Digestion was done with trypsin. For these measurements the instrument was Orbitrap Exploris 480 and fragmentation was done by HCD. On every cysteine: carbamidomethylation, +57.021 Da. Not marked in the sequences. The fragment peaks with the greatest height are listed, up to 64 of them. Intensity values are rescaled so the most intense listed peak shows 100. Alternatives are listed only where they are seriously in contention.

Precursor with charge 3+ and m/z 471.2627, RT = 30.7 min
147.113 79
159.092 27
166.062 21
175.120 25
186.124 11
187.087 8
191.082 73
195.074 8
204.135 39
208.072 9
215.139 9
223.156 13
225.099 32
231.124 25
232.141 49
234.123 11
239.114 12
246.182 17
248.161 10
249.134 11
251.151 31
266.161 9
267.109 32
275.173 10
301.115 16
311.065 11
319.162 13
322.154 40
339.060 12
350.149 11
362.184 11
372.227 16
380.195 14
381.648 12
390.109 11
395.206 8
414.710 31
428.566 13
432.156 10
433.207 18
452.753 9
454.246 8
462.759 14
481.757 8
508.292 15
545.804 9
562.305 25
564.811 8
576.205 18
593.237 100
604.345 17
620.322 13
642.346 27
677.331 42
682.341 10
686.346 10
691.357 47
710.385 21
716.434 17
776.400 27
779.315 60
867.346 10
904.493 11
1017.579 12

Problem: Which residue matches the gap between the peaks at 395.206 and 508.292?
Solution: The interval measures 113.086 and matches leucine or isoleucine (L/I), residue mass 113.084.

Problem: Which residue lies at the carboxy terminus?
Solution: K, that is, lysine.

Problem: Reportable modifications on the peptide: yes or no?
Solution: No modification to report.

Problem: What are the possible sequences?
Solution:
1) KHEIKVDGQMVK (very strong)

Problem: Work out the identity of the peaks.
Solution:
147.113	y1
246.182	y2
249.134	b2-NH3
266.161	b2
301.115	int DGQ
380.195	y7-NH3^2+
395.206	b3
428.566	y11^3+
432.156	int DGQM
452.753	y8^2+
508.292	b4
562.305	y5
564.811	y10-H2O^2+
642.346	y11^2+
677.331	y6
776.400	y7
904.493	y8
1017.579	y9